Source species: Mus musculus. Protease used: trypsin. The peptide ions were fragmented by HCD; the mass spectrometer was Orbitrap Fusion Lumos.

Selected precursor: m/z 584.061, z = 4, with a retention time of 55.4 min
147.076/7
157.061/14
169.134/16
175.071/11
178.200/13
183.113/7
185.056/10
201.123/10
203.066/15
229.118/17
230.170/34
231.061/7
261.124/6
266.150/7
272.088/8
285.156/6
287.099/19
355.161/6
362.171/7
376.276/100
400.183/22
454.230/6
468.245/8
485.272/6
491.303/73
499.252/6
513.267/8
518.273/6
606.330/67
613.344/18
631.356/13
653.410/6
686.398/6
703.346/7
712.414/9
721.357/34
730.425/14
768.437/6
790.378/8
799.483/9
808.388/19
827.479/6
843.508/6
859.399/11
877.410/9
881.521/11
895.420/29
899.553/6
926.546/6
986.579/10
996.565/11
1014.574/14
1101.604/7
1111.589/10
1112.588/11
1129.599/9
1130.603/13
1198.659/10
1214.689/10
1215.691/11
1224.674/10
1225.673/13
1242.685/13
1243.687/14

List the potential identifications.
IDGNLVIRPYTPVSSDDDK[TMT6plex], near certain

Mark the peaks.
- SS-CO internal, 147.08
- SS-H2O internal, 157.06
- SS internal, 175.07
- SD-H2O internal, 185.06
- a2, 201.12
- SD internal, 203.07
- b2, 229.12
- whole tag, 230.17
- DD internal, 231.06
- PY internal, 261.12
- GNL internal, 285.16
- DGN internal, 287.10
- PYT internal, 362.17
- y1, 376.28
- b4, 400.18
- a5, 485.27
- y2, 491.30
- b5, 513.27
- RPYT internal, 518.27
- y3, 606.33
- y4-H2O, 703.35
- y4, 721.36
- y5-H2O, 790.38
- y5, 808.39
- y6-H2O, 877.41
- b8, 881.52
- y6, 895.42
- a11, 1214.69
- a11 iso1, 1215.69
- b11-H2O, 1224.67
- b11-H2O iso1, 1225.67
- b11, 1242.69
- b11 iso1, 1243.69

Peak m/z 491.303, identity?
Peak m/z 491.303 -> y2: the last 2 residues (DK), charge 1+.

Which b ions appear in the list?
b2, b4, b5, b8 and b11.

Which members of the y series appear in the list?
y1, y2, y3, y4, y5 and y6.